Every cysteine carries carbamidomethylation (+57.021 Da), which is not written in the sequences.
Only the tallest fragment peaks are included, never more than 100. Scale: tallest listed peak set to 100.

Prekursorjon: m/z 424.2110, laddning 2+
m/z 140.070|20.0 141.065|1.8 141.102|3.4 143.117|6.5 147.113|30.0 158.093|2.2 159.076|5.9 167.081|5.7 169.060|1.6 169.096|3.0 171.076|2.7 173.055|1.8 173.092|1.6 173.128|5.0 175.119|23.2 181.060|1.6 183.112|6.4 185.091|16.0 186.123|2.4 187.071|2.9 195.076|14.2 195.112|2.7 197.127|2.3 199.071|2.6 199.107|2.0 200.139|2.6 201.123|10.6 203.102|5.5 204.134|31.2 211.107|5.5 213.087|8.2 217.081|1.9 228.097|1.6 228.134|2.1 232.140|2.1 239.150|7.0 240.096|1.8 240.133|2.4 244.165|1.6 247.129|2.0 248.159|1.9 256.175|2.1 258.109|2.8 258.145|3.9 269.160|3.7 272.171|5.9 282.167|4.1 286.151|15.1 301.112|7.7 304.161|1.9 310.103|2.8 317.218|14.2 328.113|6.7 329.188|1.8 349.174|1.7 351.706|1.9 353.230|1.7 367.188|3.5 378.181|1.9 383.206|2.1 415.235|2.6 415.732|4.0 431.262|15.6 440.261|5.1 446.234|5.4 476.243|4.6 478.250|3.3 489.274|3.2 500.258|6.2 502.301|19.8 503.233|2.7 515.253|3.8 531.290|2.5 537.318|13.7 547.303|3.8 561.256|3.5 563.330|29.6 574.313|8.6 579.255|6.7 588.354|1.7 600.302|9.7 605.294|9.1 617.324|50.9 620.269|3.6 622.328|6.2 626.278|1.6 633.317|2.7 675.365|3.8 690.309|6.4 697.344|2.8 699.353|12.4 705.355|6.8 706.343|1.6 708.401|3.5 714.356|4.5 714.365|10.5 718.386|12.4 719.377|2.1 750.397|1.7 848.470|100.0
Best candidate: ETDANLGK 99%
Formula: C34H58N10O15 | Calculated monoisotopic mass: 846.4083 Da | Bonds covered: 6 of 7 | Protein match: Vesicle transport through interaction with t-SNAREs homolog 1A (VTI1A, Q96AJ9) | Residues: 169-176 | Order not shown by the fragments: E1-T2
Annotated peaks: y1 147.113 | y2 204.134 | y3 317.218 | y4 431.262 | y5 502.301 | y6 617.324 | y2-H2O 186.123 | y6-NH3 600.302 | b2-H2O 213.087 | b3-H2O 328.113 | b6-H2O 626.278 | a2 203.102 | internal-DAN 301.112

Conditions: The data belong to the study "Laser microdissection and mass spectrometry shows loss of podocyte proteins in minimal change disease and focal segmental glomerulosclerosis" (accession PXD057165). Source organism: Homo sapiens. Proteins were digested with trypsin. For these measurements the instrument was Q Exactive.